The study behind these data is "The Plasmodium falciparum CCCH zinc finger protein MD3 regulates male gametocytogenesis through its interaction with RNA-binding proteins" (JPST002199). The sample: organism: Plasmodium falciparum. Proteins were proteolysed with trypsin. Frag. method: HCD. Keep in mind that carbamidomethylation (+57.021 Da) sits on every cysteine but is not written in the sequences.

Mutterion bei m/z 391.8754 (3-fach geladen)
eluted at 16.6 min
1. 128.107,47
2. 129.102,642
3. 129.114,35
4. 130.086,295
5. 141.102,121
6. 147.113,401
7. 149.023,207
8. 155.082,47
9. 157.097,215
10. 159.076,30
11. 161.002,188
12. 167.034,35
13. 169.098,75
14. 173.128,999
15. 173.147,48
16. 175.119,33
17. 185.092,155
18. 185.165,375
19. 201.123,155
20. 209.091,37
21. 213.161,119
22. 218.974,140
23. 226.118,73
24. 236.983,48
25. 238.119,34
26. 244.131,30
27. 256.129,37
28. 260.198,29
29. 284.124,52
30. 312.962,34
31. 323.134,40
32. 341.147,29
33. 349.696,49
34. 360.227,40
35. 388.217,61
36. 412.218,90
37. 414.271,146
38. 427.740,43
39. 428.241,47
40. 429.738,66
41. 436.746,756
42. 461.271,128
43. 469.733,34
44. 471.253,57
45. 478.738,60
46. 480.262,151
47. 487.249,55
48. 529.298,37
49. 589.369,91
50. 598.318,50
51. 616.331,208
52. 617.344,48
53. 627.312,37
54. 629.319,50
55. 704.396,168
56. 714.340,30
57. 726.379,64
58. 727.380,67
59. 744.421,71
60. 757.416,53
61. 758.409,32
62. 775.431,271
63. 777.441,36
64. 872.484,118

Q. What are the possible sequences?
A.
1. SLDNKSDGPLK - confident, 99%

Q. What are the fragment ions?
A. y1-H2O+ 129.102 | y1-NH3+ 130.086 | y1+ 147.113 | a2+ 173.128 | b2+ 201.123 | y2+ 260.198 | y4+ 414.271 | y8++ 429.738 | internal-LDNK 471.253 | y9-NH3++ 478.738 | y9++ 487.249 | y5+ 529.298 | y6-H2O+ 598.318 | y6+ 616.331 | b6-H2O+ 627.312 | y7+ 744.421
Likely also present: VLSPADKTNVK (3+, m/z 391.23): b2+ 213.161 | y4+ 461.271 | y5+ 589.369 | y6+ 704.396 | y7+ 775.431 | y8+ 872.484